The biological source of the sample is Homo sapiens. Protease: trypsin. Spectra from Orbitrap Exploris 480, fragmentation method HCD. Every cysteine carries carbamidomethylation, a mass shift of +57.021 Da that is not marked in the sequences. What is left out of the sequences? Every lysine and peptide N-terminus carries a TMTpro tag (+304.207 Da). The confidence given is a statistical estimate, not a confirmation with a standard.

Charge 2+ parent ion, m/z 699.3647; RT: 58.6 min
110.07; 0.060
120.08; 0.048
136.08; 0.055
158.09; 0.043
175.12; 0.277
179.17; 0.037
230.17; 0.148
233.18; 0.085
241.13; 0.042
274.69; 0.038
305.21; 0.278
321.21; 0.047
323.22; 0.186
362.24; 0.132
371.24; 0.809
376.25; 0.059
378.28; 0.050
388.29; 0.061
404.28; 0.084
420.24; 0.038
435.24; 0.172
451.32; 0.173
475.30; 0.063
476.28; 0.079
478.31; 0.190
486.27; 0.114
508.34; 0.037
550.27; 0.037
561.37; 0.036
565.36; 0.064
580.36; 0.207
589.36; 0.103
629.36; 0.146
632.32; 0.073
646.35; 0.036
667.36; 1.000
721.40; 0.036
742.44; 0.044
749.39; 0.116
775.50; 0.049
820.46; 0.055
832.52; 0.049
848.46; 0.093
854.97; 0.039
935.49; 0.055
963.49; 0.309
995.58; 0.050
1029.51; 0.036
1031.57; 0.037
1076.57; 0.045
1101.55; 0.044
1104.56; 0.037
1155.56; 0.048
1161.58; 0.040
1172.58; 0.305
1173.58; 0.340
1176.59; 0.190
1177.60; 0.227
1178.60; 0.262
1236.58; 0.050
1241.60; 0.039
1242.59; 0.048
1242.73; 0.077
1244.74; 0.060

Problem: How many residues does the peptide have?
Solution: Number of residues: 9.

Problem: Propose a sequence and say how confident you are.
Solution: GNLCVN[+0.9840]LM[+15.9949]R - very strong

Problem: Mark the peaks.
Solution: {"158.09": "y_1-NH3", "175.12": "y_1", "305.21": "cleaved tag", "362.24": "b_1", "371.24": "y_3-CH4SO", "435.24": "y_3", "476.28": "b_2", "486.27": "y_4-CH4SO", "550.27": "y_4", "561.37": "a_3", "589.36": "b_3", "667.36": "parent-CH4SO(2+)", "721.40": "a_4", "749.39": "b_4", "820.46": "a_5", "848.46": "b_5", "935.49": "a_6", "963.49": "b_6", "1076.57": "b_7"}

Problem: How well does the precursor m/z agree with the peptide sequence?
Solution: The m/z calculates to 699.3636, so the error is +1.5 ppm.

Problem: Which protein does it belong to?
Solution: Complement C1q subcomponent subunit B (C1QB, P02746), residues 178 to 186.